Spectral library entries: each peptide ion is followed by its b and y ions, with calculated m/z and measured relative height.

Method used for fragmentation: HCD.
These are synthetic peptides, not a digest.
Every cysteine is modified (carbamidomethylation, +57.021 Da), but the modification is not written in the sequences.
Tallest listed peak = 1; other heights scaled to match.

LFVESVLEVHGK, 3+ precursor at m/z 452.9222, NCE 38
(147.113, 0.19) "y1"
(204.134, 0.25) "y2"
(261.160, 0.41) "b2"
(341.193, 1.00) "y3"
(341.698, 0.07) "y6^2"
(440.262, 0.38) "y4"
(569.304, 0.52) "y5"
(682.388, 0.59) "y6"
(781.457, 0.12) "y7"
(868.489, 0.39) "y8"
(997.531, 0.25) "y9"

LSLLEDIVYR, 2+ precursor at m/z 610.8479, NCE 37
(175.119, 0.49) "y1"
(201.123, 1.00) "b2"
(314.207, 0.08) "b3"
(338.182, 0.08) "y2"
(550.335, 0.49) "y4"
(665.362, 0.47) "y5"
(794.404, 0.86) "y6"
(907.488, 0.86) "y7"
(1020.572, 0.43) "y8"
(1107.604, 0.27) "y9"

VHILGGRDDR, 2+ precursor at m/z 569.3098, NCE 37
(175.119, 0.82) "y1"
(237.135, 1.00) "b2"
(290.146, 0.66) "y2"
(350.219, 0.37) "b3"
(451.246, 0.10) "y8^2"
(463.303, 0.03) "b4"
(519.776, 0.26) "y9^2"
(675.317, 0.06) "y6"
(733.447, 0.03) "b7"
(788.401, 0.11) "y7"
(848.474, 0.34) "b8"
(901.485, 0.11) "y8"
(963.501, 0.24) "b9"

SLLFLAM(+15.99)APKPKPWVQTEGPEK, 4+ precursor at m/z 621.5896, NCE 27
(147.113, 0.14) "y1"
(201.123, 1.00) "b2"
(314.207, 0.20) "b3"
(613.654, 0.13) "y16^3"
(637.333, 0.30) "y17^3"
(675.028, 0.43) "y18^3"
(698.367, 0.30) "y12^2"
(724.050, 0.36) "y19^3"
(761.745, 0.23) "y20^3"
(762.414, 0.20) "y13^2"
(810.941, 0.30) "y14^2"
(846.459, 0.28) "y15^2"
(919.977, 0.34) "y16^2"
(955.496, 0.31) "y17^2"
(1012.038, 0.17) "y18^2"

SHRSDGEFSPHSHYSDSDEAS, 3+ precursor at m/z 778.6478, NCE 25
(106.050, 0.13) "y1"
(177.087, 0.31) "y2"
(458.699, 0.14) "b8^2"
(502.215, 0.18) "b9^2"
(550.741, 0.08) "b10^2"
(583.258, 0.14) "b5"
(619.271, 0.07) "b11^2"
(731.316, 0.26) "b13^2"
(769.322, 0.19) "b7"
(812.848, 0.24) "b14^2"
(856.364, 0.12) "b15^2"
(913.878, 0.31) "b16^2"
(916.391, 0.07) "b8"
(957.393, 0.20) "b17^2"
(1003.423, 0.15) "b9"
(1014.907, 1.00) "b18^2"
(1079.428, 0.99) "b19^2"
(1114.947, 0.18) "b20^2"
(1237.534, 0.06) "b11"

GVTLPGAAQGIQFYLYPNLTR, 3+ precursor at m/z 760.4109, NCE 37
(157.097, 0.60) "b2"
(175.119, 0.32) "y1"
(300.677, 0.22) "y5^2"
(596.340, 0.13) "b7"
(600.346, 1.00) "y5"
(763.410, 0.75) "y6"
(876.494, 0.61) "y7"
(1039.557, 0.42) "y8"
(1186.625, 0.44) "y9"
(1314.684, 0.27) "y10"
(1484.790, 0.25) "y12"

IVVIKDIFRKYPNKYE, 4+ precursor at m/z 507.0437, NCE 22
(148.060, 0.09) "y1"
(213.160, 0.15) "b2"
(311.124, 0.01) "y2"
(312.228, 0.02) "b3"
(325.661, 0.01) "y5^2"
(453.247, 0.08) "y10^3"
(534.288, 0.04) "y12^3"
(571.982, 0.13) "y13^3"
(605.005, 1.00) "y14^3"
(626.705, 0.02) "b15^3"
(638.028, 0.21) "y15^3"
(668.434, 0.02) "b6"
(679.367, 0.01) "y10^2"
(736.880, 0.02) "y11^2"
(800.928, 0.04) "y12^2"

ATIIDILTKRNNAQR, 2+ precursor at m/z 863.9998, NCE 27
(175.119, 0.23) "y1"
(286.176, 0.03) "b3"
(488.258, 0.03) "y4"
(514.287, 0.07) "b5"
(550.818, 0.04) "y9^2"
(602.300, 0.06) "y5"
(607.360, 1.00) "y10^2"
(712.915, 0.04) "b13^2"
(777.957, 0.03) "y13^2"
(841.503, 0.04) "b8"